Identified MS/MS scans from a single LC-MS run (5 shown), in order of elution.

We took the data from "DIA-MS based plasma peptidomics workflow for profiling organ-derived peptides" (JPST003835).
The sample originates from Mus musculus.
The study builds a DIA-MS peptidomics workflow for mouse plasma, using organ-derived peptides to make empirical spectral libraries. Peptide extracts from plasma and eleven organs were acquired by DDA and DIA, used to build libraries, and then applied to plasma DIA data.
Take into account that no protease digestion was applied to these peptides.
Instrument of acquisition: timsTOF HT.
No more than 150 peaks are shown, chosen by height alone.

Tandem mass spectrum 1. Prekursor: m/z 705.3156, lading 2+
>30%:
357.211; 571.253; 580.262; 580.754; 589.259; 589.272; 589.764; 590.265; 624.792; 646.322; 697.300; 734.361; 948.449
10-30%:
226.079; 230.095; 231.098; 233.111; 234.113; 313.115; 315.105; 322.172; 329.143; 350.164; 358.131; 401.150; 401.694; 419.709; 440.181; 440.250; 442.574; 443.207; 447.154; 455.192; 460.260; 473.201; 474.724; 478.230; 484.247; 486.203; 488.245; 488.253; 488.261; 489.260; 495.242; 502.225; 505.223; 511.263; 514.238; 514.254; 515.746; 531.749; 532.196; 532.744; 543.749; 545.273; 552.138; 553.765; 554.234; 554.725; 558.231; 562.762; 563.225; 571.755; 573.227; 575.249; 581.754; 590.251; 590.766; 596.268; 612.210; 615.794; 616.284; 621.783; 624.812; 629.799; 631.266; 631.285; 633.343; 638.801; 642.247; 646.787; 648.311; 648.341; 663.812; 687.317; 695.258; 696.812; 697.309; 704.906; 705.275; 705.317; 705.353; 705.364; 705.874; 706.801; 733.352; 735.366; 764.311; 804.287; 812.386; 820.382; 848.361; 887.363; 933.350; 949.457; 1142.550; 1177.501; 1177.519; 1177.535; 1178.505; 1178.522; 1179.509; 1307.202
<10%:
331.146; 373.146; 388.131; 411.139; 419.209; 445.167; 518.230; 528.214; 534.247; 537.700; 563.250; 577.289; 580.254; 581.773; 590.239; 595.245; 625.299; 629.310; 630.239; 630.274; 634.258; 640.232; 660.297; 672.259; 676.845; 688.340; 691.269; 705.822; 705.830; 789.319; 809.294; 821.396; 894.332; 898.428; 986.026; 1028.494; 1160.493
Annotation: 233.11 = y2 | 590.25 = y5 | 764.31 = y7 | 357.21 = b3 | 488.25 = b4 | 545.27 = b5 | 646.32 = b6 | 733.35 = b7 | 820.38 = b8 | 948.45 = b9 | 474.72 = b9++ | 531.75 = b10++ | 1177.52 = b11 | 589.26 = b11++ | 638.80 = b12++ | 401.69 = b8-H2O++ | 1160.49 = b11-NH3 | 580.26 = b11-H2O++ | 580.75 = b11-NH3++ | 629.80 = b12-H2O++ | 630.27 = b12-NH3++ | 460.26 = a4 | 705.36 = a7 | 696.81 = prec-NH3++ | 705.32 = prec++ | 329.14 = internal-NDV | 445.17 = internal-SQND | 589.76 = b11++ M+1 | 590.27 = b11++ M+2 | 590.77 = b11++ M+3 | 697.31 = prec-NH3++ M+1 | 705.82 = prec++ M+1 | 949.46 = b9 M+1 | 1178.52 = b11 M+1
Top candidate: KVEMGTSSQNDVD - confident, 99%
Share of listed intensity explained: 35% | Source protein: Translocon-associated protein subunit alpha (Ssr1, Q9CY50) | Measured neutral mass: 1408.617 Da | Order taken from the database: K1-E3

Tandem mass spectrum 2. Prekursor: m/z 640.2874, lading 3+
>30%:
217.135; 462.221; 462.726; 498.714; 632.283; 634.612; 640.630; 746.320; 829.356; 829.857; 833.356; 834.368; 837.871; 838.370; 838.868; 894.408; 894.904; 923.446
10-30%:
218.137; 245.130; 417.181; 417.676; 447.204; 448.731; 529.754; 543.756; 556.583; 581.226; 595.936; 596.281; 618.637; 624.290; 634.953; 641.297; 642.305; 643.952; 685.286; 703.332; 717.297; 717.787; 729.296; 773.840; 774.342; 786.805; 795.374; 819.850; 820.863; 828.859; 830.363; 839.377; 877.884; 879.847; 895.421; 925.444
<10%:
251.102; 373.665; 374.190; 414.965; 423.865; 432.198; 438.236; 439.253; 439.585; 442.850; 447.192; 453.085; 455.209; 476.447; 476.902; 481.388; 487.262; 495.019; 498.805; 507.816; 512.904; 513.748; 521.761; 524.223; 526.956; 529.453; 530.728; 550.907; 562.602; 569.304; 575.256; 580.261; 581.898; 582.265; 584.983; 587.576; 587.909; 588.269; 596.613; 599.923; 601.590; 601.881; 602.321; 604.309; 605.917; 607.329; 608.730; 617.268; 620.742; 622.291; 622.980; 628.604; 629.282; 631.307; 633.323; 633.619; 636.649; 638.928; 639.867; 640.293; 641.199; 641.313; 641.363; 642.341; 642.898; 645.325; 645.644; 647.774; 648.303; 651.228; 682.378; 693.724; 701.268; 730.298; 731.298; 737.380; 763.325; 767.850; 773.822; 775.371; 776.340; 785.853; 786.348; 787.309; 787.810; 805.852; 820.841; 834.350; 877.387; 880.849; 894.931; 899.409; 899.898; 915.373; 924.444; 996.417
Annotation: 447.20 = y4 | 575.26 = y5 | 632.28 = y6 | 746.32 = y7 | 373.67 = y7++ | 833.36 = y8 | 417.18 = y8++ | 996.42 = y9 | 498.71 = y9++ | 717.30 = y13++ | 773.84 = y14++ | 837.87 = y15++ | 894.41 = y16++ | 596.61 = y16+++ | 245.13 = b2 | 737.38 = b6 | 923.45 = b8 | 462.22 = b8++ | 543.76 = b9++ | 729.30 = y7-NH3 | 828.86 = y15-H2O++ | 829.36 = y15-NH3++ | 217.14 = a2 | 634.61 = prec-NH3+++ | 640.29 = prec+++ | 251.10 = internal-YS | 218.14 = a2 M+1 | 462.73 = b8++ M+1 | 634.95 = prec-NH3+++ M+1 | 730.30 = y7-NH3 M+1 | 731.30 = y7-NH3 M+2 | 774.34 = y14++ M+1 | 829.86 = y15-NH3++ M+1 | 830.36 = y15-NH3++ M+2 | 838.37 = y15++ M+1 | 838.87 = y15++ M+2 | 839.38 = y15++ M+3 | 894.90 = y16++ M+1 | 924.44 = b8 M+1
Top candidate: MIQLHNGEYSNGQHGFS - confident, 99%
Share of listed intensity explained: 52% | Source protein: Procathepsin L (Ctsl, P06797) | Measured neutral mass: 1917.840 Da | Order taken from the database: H5-N6, G7-E8, H14-S17

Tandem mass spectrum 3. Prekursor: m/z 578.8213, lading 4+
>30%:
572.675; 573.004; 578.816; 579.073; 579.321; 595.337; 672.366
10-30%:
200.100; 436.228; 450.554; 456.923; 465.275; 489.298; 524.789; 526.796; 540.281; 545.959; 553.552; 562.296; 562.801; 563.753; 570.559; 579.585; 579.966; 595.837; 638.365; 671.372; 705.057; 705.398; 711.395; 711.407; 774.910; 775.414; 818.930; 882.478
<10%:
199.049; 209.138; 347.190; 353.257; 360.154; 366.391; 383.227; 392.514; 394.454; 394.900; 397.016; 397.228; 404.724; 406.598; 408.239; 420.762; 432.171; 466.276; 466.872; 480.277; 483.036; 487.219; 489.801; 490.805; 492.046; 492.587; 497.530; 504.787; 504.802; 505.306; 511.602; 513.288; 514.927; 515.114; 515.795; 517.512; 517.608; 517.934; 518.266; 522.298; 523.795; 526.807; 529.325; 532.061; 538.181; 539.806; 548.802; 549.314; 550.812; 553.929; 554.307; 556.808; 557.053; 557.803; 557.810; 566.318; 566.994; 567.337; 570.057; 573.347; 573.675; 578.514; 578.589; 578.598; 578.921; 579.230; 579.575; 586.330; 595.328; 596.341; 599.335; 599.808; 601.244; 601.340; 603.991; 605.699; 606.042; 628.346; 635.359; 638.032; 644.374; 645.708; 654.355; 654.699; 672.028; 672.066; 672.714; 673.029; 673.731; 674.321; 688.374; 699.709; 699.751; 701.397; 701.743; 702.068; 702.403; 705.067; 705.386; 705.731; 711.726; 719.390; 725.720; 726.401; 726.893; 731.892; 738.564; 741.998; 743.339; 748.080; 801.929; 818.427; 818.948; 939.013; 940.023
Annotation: 480.28 = y4 | 489.30 = y8++ | 595.34 = y10++ | 397.23 = y10+++ | 774.91 = y13++ | 818.43 = y14++ | 545.96 = y14+++ | 882.48 = y15++ | 939.01 = y16++ | 672.03 = y17+++ | 705.06 = y18+++ | 200.10 = b2 | 436.23 = b4 | 549.31 = b5 | 504.79 = b9++ | 562.30 = b10++ | 654.36 = b17+++ | 586.33 = y10-H2O++ | 578.82 = prec++++ | 360.15 = internal-PFD | 466.28 = internal-HLKS | 489.80 = y8++ M+1 | 562.80 = b10++ M+1 | 579.07 = prec++++ M+1 | 579.32 = prec++++ M+2 | 579.58 = prec++++ M+3 | 595.84 = y10++ M+1 | 596.34 = y10++ M+2 | 705.39 = y18+++ M+1 | 775.41 = y13++ M+1
Top candidate: AQVHLKSPFDPDNKRVKGIY - confident, 99%
Share of listed intensity explained: 35% | Source protein: Sarcosine dehydrogenase, mitochondrial (Sardh, Q99LB7) | Measured neutral mass: 2311.256 Da | Order taken from the database: A1-Q2, P8-F9, P11-D12, N13-V16, G18-Y20

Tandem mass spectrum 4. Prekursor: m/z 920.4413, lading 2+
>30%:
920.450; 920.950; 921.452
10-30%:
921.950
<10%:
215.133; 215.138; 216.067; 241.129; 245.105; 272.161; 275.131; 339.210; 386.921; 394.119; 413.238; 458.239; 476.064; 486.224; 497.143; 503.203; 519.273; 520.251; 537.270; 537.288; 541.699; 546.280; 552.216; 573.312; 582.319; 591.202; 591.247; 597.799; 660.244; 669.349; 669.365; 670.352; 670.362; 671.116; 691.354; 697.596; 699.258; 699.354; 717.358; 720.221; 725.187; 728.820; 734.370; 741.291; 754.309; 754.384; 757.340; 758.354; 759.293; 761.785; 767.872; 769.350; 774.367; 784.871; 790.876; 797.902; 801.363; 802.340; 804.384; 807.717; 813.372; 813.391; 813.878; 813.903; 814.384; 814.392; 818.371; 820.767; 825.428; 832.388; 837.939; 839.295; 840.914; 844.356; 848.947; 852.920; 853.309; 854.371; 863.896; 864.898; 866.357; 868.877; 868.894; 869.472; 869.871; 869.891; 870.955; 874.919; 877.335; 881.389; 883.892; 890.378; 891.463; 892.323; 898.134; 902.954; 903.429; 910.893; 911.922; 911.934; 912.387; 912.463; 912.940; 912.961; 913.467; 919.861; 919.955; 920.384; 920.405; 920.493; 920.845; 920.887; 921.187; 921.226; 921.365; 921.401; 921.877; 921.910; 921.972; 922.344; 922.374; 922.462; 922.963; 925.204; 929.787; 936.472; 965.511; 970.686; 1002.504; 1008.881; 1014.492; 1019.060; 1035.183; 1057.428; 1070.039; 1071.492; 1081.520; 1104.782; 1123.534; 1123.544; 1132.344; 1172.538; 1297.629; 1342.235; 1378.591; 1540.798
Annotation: 215.14 = y2 | 272.16 = y3 | 458.24 = y4 | 717.36 = y7 | 832.39 = y8 | 863.90 = y16++ | 582.32 = b5 | 669.35 = b6 | 1123.54 = b10 | 597.80 = b11++ | 784.87 = b14++ | 813.37 = b15++ | 699.35 = y7-H2O | 804.38 = b15-H2O++ | 911.93 = prec-NH3++ | 920.45 = prec++ | 670.35 = b6 M+1 | 813.88 = b15++ M+1 | 814.38 = b15++ M+2
Top candidate: LPQKDSPNQDATSWGPV - probable, 90%
Share of listed intensity explained: 26% | Source protein: Fibroblast growth factor 21 (Fgf21, Q9JJN1) | Measured neutral mass: 1838.868 Da | Order taken from the database: P2-D5, P7-Q9, T12-S13, P16-V17

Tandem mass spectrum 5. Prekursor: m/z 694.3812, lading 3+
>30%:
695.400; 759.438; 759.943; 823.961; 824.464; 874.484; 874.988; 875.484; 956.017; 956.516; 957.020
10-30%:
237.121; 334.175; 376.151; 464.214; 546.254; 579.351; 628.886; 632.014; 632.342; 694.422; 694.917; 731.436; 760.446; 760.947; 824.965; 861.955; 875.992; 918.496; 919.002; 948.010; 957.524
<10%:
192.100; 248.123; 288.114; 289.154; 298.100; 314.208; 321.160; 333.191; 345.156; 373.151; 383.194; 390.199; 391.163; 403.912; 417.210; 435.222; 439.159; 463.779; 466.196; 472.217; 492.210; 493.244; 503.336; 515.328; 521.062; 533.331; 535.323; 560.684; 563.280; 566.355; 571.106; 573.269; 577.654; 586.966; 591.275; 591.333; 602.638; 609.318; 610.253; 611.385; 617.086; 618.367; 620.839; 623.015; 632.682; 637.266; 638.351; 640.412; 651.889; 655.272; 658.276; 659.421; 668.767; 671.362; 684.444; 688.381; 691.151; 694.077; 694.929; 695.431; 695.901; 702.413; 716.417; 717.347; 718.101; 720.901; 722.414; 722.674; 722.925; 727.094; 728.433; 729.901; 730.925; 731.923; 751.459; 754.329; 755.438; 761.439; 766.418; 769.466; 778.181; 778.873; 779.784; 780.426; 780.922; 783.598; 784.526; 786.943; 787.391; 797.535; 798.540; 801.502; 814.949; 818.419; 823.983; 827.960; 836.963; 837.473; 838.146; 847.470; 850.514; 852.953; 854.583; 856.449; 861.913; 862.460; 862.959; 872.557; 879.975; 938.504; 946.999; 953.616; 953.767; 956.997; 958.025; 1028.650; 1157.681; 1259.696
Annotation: 872.56 = y8 | 1028.65 = y10 | 1157.68 = y11 | 579.35 = y11++ | 628.89 = y12++ | 702.41 = y13++ | 730.93 = y14++ | 759.44 = y15++ | 823.96 = y16++ | 874.48 = y17++ | 956.02 = y18++ | 334.18 = b3 | 435.22 = b4 | 947.00 = b18++ | 953.62 = y9-H2O | 722.41 = y14-NH3++ | 814.95 = y16-H2O++ | 417.21 = b4-H2O | 546.25 = b5-H2O | 717.35 = b14-H2O++ | 938.50 = b18-NH3++ | 688.38 = prec-H2O+++ | 314.21 = internal-LSL | 391.16 = internal-EGGF | 759.94 = y15++ M+1 | 760.45 = y15++ M+2 | 760.95 = y15++ M+3 | 824.46 = y16++ M+1 | 824.97 = y16++ M+2 | 874.99 = y17++ M+1 | 875.48 = y17++ M+2 | 875.99 = y17++ M+3 | 956.52 = y18++ M+1 | 957.02 = y18++ M+2 | 957.52 = y18++ M+3
Top candidate: AVYTEGGFVEGVNKKLSLLG - confident, 99%
Share of listed intensity explained: 55% | Source protein: Bile salt-activated lipase (Cel, Q64285) | Measured neutral mass: 2080.122 Da | Order taken from the database: A1-V2, G11-V12, N13-L18, L19-G20